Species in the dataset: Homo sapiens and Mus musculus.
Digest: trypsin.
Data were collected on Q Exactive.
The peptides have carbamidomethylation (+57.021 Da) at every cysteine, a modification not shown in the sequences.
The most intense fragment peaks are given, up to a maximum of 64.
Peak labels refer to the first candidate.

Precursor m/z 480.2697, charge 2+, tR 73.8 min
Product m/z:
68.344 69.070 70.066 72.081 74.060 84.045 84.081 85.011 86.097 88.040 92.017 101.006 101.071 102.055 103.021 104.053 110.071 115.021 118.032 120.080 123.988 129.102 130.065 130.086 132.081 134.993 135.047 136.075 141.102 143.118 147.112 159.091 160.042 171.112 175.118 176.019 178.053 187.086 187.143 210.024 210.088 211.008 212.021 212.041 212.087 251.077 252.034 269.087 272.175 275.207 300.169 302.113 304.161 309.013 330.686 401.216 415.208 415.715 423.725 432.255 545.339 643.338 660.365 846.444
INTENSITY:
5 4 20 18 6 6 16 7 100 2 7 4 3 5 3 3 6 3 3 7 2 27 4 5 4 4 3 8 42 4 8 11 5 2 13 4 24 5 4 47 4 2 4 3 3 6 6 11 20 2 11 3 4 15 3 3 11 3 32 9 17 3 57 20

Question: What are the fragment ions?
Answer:
  86.097 imm L/I
  660.365 y5
  423.725 y6 2+
  846.444 y6
  272.175 a2
  545.339 y4
  84.081 imm K-NH3
  175.118 y1
  159.091 imm W
  300.169 b2
  432.255 y3
  84.045 imm E-H2O
  102.055 imm E
  304.161 y2
  330.686 y5 2+
  643.338 y5-NH3
  302.113 int(WD)
  88.040 imm D

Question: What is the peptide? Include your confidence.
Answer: IWDLKER
Match confidence: 0.99

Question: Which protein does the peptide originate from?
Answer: Pre-mRNA-processing factor 19 (PRPF19, Q9UMS4, Homo sapiens), residues 376 to 382 (other genes whose proteins hold it: 1).

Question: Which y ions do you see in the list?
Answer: y1, y2, y3, y4, y5 and y6.